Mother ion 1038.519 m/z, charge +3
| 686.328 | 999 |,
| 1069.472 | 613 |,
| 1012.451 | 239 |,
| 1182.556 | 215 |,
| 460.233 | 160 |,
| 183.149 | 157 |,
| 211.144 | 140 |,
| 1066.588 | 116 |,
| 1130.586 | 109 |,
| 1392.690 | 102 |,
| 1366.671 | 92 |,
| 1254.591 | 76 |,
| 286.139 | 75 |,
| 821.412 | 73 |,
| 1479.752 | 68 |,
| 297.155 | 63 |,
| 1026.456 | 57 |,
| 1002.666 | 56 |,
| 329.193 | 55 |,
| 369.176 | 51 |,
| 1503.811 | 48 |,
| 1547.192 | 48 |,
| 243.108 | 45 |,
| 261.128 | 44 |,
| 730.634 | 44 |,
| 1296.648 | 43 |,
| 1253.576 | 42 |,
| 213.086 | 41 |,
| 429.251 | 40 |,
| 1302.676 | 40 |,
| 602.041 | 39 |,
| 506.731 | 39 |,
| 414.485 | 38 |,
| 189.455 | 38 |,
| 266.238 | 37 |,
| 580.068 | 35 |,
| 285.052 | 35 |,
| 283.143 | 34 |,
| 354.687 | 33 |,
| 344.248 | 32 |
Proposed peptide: GDIM[Oxidation]LIDDHINLLGANPLIGPNDPEMGPR (0.90)
Mods: oxidation on M4
Bond coverage: 12 of 28
Source protein: Purine nucleoside phosphorylase (deoD, Q8KBH2)
Taxon: Chlorobaculum tepidum
Neutral mass: 3112.535 Da
Order taken from the database: G1-I3, M4-H9, I10-N11, G14-N16, P17-L18, P21-D23, P24-E25, G27-R29
Fragment ions: 329.193 y3; 460.233 y4; 686.328 y6; 1012.451 y9; 506.731 y9 2+; 1069.472 y10; 1182.556 y11; 1392.690 y13; 286.139 b3; 1026.456 b9; 1253.576 b11; 1366.671 b12; 1479.752 b13; 369.176 b4-CH4SO; 1302.676 b12-CH4SO; 183.149 int(PL-CO); 211.144 int(PL); 213.086 int(DP); 243.108 int(GAN); 261.128 int(IM[Oxidation])

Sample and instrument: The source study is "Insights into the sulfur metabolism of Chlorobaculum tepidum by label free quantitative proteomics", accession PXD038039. The biological source of the sample is Chlorobaculum tepidum TLS. Experimental condition: material: whole cell lysate; time: 20 hours post incubation. Digestion of the proteins employed trypsin. Dissociation method: HCD.